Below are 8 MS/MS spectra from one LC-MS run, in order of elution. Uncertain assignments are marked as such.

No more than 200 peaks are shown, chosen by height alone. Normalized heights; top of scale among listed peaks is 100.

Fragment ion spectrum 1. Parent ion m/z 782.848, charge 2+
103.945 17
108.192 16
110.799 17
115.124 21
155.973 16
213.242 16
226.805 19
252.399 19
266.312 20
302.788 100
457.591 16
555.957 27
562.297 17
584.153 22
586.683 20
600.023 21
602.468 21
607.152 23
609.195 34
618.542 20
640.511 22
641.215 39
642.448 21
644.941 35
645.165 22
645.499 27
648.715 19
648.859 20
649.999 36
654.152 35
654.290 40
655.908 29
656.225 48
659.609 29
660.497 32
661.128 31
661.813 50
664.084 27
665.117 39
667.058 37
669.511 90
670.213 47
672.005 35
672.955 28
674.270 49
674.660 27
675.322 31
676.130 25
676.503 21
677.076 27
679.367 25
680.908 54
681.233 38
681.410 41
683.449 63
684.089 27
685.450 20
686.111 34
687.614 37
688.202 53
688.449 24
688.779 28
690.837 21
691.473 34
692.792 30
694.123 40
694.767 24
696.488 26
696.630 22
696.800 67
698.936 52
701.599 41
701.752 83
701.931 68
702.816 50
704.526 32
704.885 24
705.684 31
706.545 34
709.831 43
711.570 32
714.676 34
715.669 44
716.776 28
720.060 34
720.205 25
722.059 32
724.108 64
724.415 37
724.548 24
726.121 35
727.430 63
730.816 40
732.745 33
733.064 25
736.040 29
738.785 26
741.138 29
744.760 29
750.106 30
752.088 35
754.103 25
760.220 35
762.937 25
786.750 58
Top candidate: unidentified

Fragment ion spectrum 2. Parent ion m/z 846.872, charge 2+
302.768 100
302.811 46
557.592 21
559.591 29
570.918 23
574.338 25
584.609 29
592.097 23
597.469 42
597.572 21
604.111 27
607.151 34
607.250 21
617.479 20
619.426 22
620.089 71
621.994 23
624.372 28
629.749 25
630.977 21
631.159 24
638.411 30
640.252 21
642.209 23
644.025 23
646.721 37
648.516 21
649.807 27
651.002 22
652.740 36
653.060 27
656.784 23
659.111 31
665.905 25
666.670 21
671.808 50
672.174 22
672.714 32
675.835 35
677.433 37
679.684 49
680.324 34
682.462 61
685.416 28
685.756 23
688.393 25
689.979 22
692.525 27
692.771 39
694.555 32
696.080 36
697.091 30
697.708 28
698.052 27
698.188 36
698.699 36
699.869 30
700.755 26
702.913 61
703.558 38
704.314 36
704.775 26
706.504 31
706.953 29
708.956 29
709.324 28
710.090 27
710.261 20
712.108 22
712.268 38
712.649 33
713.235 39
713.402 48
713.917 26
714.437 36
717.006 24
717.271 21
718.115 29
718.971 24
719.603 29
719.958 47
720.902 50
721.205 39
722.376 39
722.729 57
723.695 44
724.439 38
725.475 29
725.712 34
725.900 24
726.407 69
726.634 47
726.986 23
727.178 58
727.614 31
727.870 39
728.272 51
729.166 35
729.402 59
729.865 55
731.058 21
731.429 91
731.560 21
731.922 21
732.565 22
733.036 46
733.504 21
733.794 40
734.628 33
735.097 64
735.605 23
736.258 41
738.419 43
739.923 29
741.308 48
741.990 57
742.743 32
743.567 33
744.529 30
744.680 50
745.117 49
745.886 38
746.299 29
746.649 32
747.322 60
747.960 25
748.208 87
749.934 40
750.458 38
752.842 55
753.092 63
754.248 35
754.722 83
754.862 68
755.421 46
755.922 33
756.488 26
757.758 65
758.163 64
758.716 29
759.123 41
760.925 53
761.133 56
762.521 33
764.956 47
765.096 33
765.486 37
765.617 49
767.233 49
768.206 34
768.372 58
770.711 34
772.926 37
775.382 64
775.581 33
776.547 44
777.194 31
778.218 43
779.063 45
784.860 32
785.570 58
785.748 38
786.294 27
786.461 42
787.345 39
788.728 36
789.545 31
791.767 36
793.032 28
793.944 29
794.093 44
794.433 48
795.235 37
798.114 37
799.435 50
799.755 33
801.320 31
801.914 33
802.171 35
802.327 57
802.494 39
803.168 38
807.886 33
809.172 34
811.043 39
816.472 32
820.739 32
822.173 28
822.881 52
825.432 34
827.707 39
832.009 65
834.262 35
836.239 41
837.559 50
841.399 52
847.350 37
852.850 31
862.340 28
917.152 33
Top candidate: none found

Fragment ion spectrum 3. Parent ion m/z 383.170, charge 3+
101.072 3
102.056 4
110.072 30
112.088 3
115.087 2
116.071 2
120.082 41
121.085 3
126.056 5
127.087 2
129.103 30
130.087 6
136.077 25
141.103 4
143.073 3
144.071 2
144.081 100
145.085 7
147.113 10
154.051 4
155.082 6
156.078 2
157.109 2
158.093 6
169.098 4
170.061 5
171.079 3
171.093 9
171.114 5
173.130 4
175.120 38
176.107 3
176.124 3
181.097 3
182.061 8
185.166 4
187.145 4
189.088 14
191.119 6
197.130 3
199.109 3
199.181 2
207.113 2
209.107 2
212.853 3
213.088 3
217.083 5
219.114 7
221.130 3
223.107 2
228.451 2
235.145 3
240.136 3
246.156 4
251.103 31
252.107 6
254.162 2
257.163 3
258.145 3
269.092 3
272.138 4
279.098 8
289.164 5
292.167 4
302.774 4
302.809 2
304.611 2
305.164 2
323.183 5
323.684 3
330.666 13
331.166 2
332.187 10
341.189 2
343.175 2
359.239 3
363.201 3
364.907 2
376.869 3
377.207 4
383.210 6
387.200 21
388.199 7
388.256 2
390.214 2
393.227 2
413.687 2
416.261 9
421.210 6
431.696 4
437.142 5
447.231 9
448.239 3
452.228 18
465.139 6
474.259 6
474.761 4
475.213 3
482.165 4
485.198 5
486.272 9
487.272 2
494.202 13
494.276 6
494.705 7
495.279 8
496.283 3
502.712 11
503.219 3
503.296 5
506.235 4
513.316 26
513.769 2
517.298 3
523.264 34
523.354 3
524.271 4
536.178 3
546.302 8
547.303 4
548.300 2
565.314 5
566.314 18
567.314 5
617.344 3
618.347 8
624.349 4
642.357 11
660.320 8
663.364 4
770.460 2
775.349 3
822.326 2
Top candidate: unidentified

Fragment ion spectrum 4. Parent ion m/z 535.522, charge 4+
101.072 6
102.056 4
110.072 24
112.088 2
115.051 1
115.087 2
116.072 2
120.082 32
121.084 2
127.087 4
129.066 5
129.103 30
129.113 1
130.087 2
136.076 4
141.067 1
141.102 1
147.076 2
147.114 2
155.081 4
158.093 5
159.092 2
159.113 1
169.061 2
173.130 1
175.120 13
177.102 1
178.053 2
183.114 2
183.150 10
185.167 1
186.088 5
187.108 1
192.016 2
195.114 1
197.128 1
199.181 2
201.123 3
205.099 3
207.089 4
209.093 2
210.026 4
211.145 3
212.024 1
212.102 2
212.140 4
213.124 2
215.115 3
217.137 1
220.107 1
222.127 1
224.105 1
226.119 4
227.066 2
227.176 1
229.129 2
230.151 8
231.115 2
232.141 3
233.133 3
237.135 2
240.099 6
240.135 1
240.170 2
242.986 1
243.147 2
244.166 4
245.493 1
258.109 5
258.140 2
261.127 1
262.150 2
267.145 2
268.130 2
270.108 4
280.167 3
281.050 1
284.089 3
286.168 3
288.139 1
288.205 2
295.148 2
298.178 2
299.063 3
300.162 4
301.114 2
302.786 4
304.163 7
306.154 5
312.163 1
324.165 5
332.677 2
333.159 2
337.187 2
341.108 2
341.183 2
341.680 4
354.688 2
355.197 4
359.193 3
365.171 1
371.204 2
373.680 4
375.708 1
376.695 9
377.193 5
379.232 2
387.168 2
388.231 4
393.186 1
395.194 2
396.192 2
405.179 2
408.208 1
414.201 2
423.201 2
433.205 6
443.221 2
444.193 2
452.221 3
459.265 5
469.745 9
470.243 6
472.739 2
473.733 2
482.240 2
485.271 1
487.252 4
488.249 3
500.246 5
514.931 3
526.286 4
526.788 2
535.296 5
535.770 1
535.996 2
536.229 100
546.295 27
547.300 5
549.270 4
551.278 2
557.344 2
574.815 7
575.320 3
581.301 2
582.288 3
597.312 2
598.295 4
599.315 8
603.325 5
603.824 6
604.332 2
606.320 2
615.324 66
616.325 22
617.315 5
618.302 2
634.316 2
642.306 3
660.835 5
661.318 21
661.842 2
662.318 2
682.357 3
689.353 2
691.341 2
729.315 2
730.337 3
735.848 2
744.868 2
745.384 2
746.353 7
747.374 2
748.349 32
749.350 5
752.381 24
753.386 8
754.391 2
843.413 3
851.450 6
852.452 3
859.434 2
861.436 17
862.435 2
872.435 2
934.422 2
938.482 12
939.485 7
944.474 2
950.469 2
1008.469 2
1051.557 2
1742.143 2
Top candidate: no peptide assigned
A peptide near this m/z would explain some peaks: NKQEVM[+15.9949]ISDLEER (3+), giving 175.12 y1, 243.15 b2, 304.16 y2, 371.20 b3, 433.21 y3, 500.25 b4, 599.32 b5, 661.32 y5, 746.35 b6, 748.35 y6, 859.43 b7, 861.44 y7, 1008.47 y8

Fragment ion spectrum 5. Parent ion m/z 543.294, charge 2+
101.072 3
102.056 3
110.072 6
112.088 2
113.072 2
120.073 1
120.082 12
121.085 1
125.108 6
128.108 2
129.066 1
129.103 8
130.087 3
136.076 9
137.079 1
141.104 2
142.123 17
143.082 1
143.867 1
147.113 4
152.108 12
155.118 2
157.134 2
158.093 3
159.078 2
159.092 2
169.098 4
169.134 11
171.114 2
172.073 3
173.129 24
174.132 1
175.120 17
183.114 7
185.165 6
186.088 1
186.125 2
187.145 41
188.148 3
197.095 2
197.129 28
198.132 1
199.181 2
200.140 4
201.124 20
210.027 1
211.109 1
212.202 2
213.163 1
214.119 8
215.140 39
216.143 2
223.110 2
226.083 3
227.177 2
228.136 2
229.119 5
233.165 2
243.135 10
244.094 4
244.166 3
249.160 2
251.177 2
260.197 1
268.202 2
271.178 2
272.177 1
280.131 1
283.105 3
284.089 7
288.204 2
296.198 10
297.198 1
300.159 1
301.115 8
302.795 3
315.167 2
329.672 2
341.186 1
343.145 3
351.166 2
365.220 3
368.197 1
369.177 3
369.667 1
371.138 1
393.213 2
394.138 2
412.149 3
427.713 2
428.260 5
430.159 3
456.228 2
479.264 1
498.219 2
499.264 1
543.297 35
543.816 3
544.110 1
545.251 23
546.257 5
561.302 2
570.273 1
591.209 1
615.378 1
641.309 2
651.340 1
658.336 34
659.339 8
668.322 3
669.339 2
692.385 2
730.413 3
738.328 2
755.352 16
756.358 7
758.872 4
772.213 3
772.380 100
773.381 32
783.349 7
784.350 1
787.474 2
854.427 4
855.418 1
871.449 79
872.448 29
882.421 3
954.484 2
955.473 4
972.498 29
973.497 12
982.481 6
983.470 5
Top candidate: none found

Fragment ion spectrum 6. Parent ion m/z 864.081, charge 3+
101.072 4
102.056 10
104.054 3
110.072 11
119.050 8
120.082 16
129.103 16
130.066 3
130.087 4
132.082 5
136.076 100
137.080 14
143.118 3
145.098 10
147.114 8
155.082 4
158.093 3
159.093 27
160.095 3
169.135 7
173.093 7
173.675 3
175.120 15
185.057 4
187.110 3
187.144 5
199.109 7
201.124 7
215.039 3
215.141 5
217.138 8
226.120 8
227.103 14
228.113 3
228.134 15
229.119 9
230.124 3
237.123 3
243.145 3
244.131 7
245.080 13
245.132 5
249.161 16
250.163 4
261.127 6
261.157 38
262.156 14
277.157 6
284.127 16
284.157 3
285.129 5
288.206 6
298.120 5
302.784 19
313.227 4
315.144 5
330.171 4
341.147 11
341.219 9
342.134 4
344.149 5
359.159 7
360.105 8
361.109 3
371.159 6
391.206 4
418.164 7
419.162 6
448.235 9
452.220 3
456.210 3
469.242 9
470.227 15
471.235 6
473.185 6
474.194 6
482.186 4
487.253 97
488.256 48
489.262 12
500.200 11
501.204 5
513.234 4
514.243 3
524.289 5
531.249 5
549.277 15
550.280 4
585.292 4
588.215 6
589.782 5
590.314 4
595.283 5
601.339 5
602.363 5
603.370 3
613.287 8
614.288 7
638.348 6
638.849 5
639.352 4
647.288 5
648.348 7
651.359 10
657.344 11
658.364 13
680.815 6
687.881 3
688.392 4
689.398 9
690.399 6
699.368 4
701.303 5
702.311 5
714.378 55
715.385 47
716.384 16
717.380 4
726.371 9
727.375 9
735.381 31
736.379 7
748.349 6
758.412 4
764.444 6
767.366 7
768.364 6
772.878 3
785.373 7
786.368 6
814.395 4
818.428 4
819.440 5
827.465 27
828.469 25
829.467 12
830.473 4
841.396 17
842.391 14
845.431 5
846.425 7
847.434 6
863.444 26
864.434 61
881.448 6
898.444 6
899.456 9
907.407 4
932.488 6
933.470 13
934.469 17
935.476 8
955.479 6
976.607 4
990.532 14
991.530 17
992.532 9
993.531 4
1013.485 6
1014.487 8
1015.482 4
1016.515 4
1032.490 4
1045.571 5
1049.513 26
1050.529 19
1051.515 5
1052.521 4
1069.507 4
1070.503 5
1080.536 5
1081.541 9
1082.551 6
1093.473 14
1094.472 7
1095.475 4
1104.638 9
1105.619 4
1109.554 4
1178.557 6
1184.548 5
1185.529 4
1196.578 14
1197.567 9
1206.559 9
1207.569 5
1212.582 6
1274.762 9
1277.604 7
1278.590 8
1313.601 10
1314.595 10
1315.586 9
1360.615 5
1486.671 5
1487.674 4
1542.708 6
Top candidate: LMFDREDEGLATYWQSVTWSR
Est. probability: 95%
Annotated peaks: 101.07 Imm-Q, 102.06 Imm-E, 104.05 Imm-M, 120.08 Imm-F, 136.08 Imm-Y, 137.08 Imm-Y isotope, 158.09 y1-NH3, 159.09 Imm-W, 160.10 Imm-W isotope, 175.12 y1, 217.14 a2, 262.16 y2, 448.24 y3, 549.28 y4, 550.28 y4 isotope, 648.35 y5, 680.82 b12-H2O++, 735.38 y6, 736.38 y6 isotope, 845.43 y7-H2O, 846.43 y7-NH3, 847.43 y7-NH3 isotope, 907.41 b7, 1032.49 y8-NH3, 1049.51 y8, 1093.47 b9, 1094.47 b9 isotope, 1095.48 b9 2nd isotope, 1178.56 a10, 1206.56 b10, 1207.57 b10 isotope, 1212.58 y9, 1277.60 b11, 1313.60 y10, 1314.60 y10 isotope, 1360.62 b12-H2O

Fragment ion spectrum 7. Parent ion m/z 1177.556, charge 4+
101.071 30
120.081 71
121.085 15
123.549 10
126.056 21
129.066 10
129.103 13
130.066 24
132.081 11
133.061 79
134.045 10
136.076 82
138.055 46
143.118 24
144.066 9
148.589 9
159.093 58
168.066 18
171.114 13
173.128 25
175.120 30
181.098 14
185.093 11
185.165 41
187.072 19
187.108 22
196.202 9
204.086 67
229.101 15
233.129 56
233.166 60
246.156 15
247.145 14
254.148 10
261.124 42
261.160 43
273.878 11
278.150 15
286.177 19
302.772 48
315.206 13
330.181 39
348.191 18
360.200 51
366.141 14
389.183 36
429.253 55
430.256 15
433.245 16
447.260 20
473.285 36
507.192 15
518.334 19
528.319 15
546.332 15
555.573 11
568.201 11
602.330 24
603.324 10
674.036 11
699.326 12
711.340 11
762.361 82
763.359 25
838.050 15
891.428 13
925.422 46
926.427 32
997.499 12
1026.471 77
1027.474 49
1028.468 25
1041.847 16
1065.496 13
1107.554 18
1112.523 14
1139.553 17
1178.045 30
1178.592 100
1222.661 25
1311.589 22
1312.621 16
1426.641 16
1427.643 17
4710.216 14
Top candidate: not identified

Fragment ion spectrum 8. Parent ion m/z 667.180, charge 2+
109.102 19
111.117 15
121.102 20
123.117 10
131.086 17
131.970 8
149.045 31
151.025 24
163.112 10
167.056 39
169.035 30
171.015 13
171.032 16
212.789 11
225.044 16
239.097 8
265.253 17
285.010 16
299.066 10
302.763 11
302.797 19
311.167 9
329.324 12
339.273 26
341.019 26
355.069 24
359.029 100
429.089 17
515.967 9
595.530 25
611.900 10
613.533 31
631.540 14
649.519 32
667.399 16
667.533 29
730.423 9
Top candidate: no peptide assigned

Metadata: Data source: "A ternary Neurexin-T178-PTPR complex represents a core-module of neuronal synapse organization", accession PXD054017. Organisms in this study: Mus musculus and Rattus norvegicus. Proteins were subjected to digestion with trypsin. Fragmentation: HCD.